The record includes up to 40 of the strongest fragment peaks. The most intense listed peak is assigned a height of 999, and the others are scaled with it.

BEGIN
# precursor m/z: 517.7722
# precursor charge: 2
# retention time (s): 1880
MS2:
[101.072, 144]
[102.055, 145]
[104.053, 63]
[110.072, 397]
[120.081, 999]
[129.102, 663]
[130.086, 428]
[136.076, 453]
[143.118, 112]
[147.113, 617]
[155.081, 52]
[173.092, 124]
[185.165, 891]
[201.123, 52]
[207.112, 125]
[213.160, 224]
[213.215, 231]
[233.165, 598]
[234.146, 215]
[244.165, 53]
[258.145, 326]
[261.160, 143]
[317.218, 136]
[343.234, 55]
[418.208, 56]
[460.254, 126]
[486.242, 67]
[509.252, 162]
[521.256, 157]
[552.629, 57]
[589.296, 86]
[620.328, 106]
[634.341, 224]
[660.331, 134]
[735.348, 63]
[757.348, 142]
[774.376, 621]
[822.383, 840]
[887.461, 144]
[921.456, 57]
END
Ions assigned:
ion	m/z
y1	147.113
y2	234.146
y5	521.256
y6	620.328
y7	735.348
y8	822.383
y9	921.456
b2	213.160
y1-18	129.102
y1-17	130.086
a2	185.165
precursor-17^2	509.252
Rank 1: LVSDVTADSK
How sure: confident, 99%
Alternative assignments: -
PTMs: none
Calculated mass: 1033.5292 Da
Precursor error: +0.7 ppm
Explained intensity: 43%
Cleavages seen: 7 of 9
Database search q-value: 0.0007
Protein match: Inactive phospholipase D5 (Pld5, Q3UNN8)
Location: 185-194
Organism: Mus musculus
Residues whose order the peaks leave open: T6-D8
Likely interfering peptide: FLNAENAQK (2+, m/z 517.77): b2 261.160, y4 460.254, y5 589.296, y6 660.331, y7 774.376, y8 887.461

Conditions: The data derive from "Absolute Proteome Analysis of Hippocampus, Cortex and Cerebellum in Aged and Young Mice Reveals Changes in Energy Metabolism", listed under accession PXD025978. The origin of the sample is Mus musculus. The sample: strain: C57BL/10J; extract: SDS lysate, MED FASP LysC and trypsin digest. The digest was prepared with trypsin. Instrument: Q Exactive HF; fragmentation: HCD.